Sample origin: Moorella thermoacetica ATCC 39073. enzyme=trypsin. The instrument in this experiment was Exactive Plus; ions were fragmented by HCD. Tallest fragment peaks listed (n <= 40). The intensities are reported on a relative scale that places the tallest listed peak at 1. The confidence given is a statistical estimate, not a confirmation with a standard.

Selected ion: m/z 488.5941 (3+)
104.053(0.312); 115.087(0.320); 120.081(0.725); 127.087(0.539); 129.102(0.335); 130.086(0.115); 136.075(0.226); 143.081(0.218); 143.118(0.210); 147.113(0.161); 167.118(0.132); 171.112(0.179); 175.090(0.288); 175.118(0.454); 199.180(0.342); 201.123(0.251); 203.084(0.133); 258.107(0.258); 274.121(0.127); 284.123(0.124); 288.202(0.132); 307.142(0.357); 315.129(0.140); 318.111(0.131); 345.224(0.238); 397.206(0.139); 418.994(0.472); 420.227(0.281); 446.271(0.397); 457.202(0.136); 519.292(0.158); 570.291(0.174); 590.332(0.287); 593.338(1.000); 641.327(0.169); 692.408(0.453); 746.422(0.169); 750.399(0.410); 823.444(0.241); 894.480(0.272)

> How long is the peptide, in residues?
15 residues long.

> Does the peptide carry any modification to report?
No, there is none to report.

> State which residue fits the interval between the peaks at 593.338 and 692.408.
They sit 99.070 apart, and that matches valine (V) (residue mass 99.068).

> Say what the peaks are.
y1 +R	175.118
y2 +I	288.202
y3 +G	345.224
y4 +T	446.271
y5 +F	593.338
y6 +V	692.408
y7 +M	823.444
y8 +A	894.480
b2 +AA	143.081
b3 +D	258.107
b6 +AAG	457.202
b7 +I	570.291
b8 +A	641.327
a2	115.087
int(GI-CO)	143.118
int(GI)	171.112
int(AM-CO)	175.090
int(AM)	203.084
int(DAAG)	315.129
immonium M	104.053
immonium F	120.081

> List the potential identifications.
AADAAGIAMVFTGIR
Confidence in the match: 99%
Competing matches: none close

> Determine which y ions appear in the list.
y1, y2, y3, y4, y5, y6, y7 and y8.

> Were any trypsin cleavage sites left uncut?
There are none.

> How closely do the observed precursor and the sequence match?
theoretical_mz=488.5940; error=+0.2 ppm.

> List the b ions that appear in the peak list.
b2, b3, b6, b7 and b8.